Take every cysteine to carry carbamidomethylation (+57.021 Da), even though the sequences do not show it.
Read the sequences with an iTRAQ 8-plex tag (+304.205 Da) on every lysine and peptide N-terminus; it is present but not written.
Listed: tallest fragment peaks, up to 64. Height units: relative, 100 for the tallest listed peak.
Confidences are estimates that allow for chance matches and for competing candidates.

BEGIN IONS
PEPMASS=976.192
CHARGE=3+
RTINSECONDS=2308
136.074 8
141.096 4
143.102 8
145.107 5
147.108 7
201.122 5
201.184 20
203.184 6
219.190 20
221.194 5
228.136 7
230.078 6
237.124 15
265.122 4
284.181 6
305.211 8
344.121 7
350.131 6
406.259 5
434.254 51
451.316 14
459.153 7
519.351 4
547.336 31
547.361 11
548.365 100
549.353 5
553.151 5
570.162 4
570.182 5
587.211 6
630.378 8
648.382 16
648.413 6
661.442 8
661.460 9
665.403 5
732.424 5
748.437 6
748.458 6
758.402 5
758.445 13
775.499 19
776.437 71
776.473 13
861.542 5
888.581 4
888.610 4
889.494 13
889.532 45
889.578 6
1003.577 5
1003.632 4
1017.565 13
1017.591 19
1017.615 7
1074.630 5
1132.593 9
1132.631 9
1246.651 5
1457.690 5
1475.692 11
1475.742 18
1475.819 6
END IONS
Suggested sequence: EITQIQDNNDITYADLNLPK
Assignment confidence: secure, 99%
PTMs: only the fixed ones; Formula: C114[13C]14H208N32[15N]2O43; Calculated mass: 2925.5545 Da; Explained intensity: 63%; Backbone bonds with an ion: 15 of 19; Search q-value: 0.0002; Precursor neutral mass: 2925.554 Da; Order not fixed by the main ion series: N9-D10, I11-Y13, A14-D15
Peaks accounted for: 136.074: imm. Y, 228.136: internal LN, 230.078: internal DN, 305.211: intact tag, 344.121: internal DNN, 350.131: internal YAD, 406.259: a1+, 434.254: b1+, 451.316: y1+, 519.351: a2+, 547.336: b2+, 548.365: y2+, 630.378: b3-H2O+, 648.382: b3+, 661.460: y3+, 758.445: b4-H2O+, 775.499: y4+, 776.437: b4+, 888.581: y5+, 889.532: b5+, 1017.591: b6+, 1074.630: y7+, 1132.631: b7+, 1246.651: b8+, 1457.690: b10-H2O+, 1475.742: b10+

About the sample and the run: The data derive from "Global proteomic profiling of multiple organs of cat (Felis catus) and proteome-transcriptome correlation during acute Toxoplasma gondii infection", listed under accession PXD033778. The sample was obtained from Felis catus. Recorded for this sample: time: 7 days post-infection. Digestion: trypsin. What were the spectra measured on? TripleTOF 5600.